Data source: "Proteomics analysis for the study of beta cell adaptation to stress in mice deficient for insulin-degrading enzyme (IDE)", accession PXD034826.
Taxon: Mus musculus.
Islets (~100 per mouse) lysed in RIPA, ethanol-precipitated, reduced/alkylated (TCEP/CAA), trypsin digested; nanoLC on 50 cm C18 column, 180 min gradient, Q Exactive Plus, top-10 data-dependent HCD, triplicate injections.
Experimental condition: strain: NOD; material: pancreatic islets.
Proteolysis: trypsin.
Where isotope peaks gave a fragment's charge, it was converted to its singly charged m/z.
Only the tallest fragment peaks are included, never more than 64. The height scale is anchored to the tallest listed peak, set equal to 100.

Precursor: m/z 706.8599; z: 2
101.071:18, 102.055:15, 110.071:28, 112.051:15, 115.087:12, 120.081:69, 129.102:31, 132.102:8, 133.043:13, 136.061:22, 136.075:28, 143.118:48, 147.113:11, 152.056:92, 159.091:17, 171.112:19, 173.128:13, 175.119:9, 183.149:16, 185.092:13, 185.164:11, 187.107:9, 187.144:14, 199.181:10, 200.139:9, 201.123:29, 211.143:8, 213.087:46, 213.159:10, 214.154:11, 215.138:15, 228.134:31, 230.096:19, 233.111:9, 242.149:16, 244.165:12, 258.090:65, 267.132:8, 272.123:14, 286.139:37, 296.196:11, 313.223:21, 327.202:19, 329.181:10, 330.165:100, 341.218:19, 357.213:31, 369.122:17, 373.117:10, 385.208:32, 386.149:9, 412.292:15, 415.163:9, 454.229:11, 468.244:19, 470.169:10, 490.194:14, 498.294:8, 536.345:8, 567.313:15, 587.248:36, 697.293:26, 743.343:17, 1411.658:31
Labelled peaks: [(101.071, "immonium Q"), (133.043, "immonium C(cam)"), (143.118, "a2"), (171.112, "b2"), (233.111, "y2"), (272.123, "int GDV"), (286.139, "b3"), (329.181, "int SIQ"), (330.165, "y3"), (357.213, "a4"), (373.117, "int C[Carbamidomethyl]PD"), (385.208, "b4"), (386.149, "int QPC[Carbamidomethyl]"), (470.169, "int PC[Carbamidomethyl]PD"), (490.194, "y4"), (498.294, "b5"), (567.313, "b6-H2O"), (587.248, "y5"), (697.293, "y6-H2O")]
Rank 1: LGDVISIQPC[Carbamidomethyl]PDV, probability 0.99
Modified residues: carbamidomethylation on C10
Calculated monoisotopic mass: 1411.7017 Da
Mass error: +2.5 ppm
Matched intensity: 33%
Backbone bonds with an ion: 8 of 12
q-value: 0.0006
Protein: Transitional endoplasmic reticulum ATPase (Vcp, Q01853)
Neutral mass: 1411.705 Da
Peptide ends: one end was not made by the enzyme
Residues the ladder does not order: L1-G2, S6-Q8, D12-V13